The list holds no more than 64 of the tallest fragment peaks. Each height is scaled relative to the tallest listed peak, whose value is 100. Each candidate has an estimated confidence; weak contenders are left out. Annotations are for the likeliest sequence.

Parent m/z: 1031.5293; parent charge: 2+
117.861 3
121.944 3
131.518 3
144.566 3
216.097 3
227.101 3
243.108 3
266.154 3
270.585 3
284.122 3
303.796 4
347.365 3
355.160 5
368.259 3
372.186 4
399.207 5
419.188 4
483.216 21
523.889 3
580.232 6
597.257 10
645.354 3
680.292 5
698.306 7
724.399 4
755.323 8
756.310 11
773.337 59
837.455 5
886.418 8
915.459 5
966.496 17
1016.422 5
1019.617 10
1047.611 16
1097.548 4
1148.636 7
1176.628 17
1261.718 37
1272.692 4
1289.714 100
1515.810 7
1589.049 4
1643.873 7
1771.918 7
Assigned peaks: y_4+ 419.188; y_8+ 773.337; y_9+ +I 886.418; b_2+ +NQ 243.108; b_3+ +R 399.207; b_7+ 837.455; b_8+ +E 966.496; b_10+ +PI 1176.628; b_11+ +I 1289.714; b_11++ 645.354; b_13+ +PE 1515.810; b_15+ +GA 1643.873; b_16+ +Q 1771.918; y_8-H2O+ 755.323; y_8-NH3+ 756.310; b_11-NH3+ 1272.692; a_10+ 1148.636; a_11+ 1261.718; int NT 216.097; int EP 227.101; int PEG 284.122; int PEGA 355.160; int PEGAQ 483.216; int PEGAQN 597.257
Proposed peptide: NQRPVIEEPIIPEGAQNTG, probability 99%
Chemical formula: C88H144N26O31; Precursor error: -2.4 ppm; Backbone bonds with an ion: 9 of 18; Precursor neutral mass: 2061.044 Da; Specificity: one end was not made by the enzyme; Residues the ladder does not order: N1-Q2, P4-E7, P9-I10, P12-E13, G14-A15, N17-G19

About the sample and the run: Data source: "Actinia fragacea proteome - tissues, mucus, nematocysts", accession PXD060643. Sampled organism(s): Actinia fragacea. The sample: extract: SDT buffer protein extract, trypsin digest. Digestion: trypsin. Measured on Q Exactive HF.